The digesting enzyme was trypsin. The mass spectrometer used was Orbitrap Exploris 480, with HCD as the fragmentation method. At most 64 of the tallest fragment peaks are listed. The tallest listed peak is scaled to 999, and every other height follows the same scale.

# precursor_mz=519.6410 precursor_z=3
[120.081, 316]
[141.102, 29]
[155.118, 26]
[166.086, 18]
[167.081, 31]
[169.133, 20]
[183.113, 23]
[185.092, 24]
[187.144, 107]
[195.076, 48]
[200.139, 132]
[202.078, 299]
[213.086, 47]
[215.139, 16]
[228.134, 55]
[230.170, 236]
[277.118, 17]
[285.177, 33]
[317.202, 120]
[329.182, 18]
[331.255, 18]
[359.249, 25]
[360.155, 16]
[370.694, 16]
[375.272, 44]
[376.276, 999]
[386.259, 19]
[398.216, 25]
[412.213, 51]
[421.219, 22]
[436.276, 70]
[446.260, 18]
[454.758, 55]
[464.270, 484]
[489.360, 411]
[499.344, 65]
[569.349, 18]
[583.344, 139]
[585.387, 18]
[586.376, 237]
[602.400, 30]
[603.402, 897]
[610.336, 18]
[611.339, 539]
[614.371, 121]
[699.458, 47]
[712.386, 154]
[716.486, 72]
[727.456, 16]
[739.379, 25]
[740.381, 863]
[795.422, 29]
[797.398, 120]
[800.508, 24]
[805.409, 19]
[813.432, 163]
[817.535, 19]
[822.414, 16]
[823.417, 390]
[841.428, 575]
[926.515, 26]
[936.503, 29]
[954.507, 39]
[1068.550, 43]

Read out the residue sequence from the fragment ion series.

The neutral mass is 1555.901 Da for the 3+ precursor at m/z 519.6410.

y series, reading in from the C-terminus, initial value water plus a proton (19.018):
y1 376.276: +357.258 = K(+229.16)
y2 489.360: +113.084 = L/I
y3 603.402: +114.042 = N
y4 716.486: +113.084 = L/I
y5 817.535: +101.049 = T
Taking the last y ion from MH+ leaves 739.37 = a stretch of undetermined residues

b series from the N-terminal end, starting value H+ (1.007):
b1 317.202: +316.195 = S with the terminal +229.16
b2 464.270: +147.068 = F
b3 611.339: +147.069 = F
b4 740.381: +129.042 = E
b5 841.428: +101.047 = T
b6 954.507: +113.079 = L/I
b7 1068.550: +114.043 = N
Remaining mass between the last b ion and MH+ - H2O: 470.35 = a gap consistent with K(+229.16) + L/I

Sequence matched: [+229.1629]-SFFETINIK[+229.1629] (theoretical mass 1555.902 Da). Note that the steps do not separate L from I.

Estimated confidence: 99%
Peak labels:
* 376.276 = y1
* 489.360 = y2
* 603.402 = y3
* 716.486 = y4
* 817.535 = y5
* 317.202 = b1
* 464.270 = b2
* 611.339 = b3
* 740.381 = b4
* 841.428 = b5
* 954.507 = b6
* 1068.550 = b7
* 359.249 = y1-NH3
* 586.376 = y3-NH3
* 699.458 = y4-NH3
* 800.508 = y5-NH3
* 446.260 = b2-H2O
* 823.417 = b5-H2O
* 936.503 = b6-H2O
* 436.276 = a2
* 583.344 = a3
* 712.386 = a4
* 813.432 = a5
* 926.515 = a6
* 187.144 = int. TI-CO
* 200.139 = int. IN-CO
* 215.139 = int. TI
* 228.134 = int. IN
* 277.118 = int. FE
* 329.182 = int. TIN
* 120.081 = Imm-F
* 230.170 = tag ion